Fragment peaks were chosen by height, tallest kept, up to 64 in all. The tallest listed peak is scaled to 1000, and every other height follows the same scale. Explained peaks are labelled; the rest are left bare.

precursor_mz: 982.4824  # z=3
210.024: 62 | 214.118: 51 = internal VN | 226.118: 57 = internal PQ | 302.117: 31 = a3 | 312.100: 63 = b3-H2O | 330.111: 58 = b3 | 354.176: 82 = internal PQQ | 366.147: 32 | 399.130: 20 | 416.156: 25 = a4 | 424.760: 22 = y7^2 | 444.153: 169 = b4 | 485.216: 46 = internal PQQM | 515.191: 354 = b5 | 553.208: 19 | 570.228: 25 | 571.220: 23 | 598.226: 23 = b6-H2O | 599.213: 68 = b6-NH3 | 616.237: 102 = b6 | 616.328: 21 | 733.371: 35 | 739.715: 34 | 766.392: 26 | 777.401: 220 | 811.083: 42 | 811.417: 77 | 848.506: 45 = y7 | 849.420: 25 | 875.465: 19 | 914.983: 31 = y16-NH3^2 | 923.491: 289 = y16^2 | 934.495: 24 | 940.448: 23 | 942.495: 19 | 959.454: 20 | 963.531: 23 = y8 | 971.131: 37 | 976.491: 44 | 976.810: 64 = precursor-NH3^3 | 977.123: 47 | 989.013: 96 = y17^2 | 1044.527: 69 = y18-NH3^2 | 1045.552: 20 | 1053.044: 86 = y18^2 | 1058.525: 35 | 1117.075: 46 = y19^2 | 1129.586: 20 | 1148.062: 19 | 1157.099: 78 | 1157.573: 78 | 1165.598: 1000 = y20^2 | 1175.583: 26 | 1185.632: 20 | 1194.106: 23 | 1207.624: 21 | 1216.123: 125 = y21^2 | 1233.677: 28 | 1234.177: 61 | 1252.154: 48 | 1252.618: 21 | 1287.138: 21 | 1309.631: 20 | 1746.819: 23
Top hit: C(pyrocam)SVNATPQQMPQTEKAVEDFLRSIGR
Posterior probability: 40%

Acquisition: Organisms in this study: Homo sapiens and Mus musculus. The peptides come from proteins digested with trypsin. Tandem mass spectra were obtained on Q Exactive.